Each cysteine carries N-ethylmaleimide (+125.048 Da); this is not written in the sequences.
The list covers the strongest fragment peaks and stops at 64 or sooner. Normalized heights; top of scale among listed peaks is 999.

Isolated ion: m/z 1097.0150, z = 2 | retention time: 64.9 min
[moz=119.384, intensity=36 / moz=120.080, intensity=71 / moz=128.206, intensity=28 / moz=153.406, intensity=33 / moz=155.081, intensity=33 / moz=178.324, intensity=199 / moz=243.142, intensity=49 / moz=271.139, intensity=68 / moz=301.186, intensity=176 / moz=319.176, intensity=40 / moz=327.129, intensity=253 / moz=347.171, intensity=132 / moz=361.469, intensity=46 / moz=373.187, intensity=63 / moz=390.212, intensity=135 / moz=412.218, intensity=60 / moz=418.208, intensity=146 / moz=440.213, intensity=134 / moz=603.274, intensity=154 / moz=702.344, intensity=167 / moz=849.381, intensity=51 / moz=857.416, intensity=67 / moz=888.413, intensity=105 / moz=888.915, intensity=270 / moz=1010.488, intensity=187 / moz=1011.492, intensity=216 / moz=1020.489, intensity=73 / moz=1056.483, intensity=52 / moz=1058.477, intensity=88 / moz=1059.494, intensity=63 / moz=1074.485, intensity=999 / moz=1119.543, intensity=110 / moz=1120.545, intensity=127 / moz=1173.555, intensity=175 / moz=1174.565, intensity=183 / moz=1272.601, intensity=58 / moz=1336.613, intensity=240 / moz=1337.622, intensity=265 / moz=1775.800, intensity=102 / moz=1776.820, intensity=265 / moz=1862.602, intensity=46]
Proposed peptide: AGAFAPNDIYVPAGNTGM(+15.99)EPGK, fairly confident
Chemical formula: C96H145N25O32S; Monoisotopic mass: 2192.0208 Da; Error: -2.4 ppm
Fragment ions: 1074.485 is y11, 1337.622 is y13 M+1, 327.129 is internal PND, 1336.613 is y13, 1011.492 is y11-CH4SO M+1, 1010.488 is y11-CH4SO, 1174.565 is y12 M+1, 301.186 is y3, 1173.555 is y12, 702.344 is internal PNDIYV, 603.274 is internal PNDIY, 418.208 is b5, 390.212 is a5, 440.213 is internal PNDI, 347.171 is b4, 1120.545 is b11 M+1, 1119.543 is b11, 888.413 is y17^2+, 120.080 is imm F, 857.416 is b9, 412.218 is y4-H2O, 1056.483 is y11-H2O, 849.381 is y8, 319.176 is a4, 155.081 is internal PG

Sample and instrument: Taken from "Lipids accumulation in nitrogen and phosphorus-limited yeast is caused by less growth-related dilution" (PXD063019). Species listed for the study: Yarrowia lipolytica and Rhodotorula toruloides. Conditions of this sample: strain: IFO0880; material: cells; method: label-free data-dependent acquisition, Orbitrap Fusion Lumos. Enzyme used for proteolysis: trypsin. The technique used to fragment the peptides was HCD.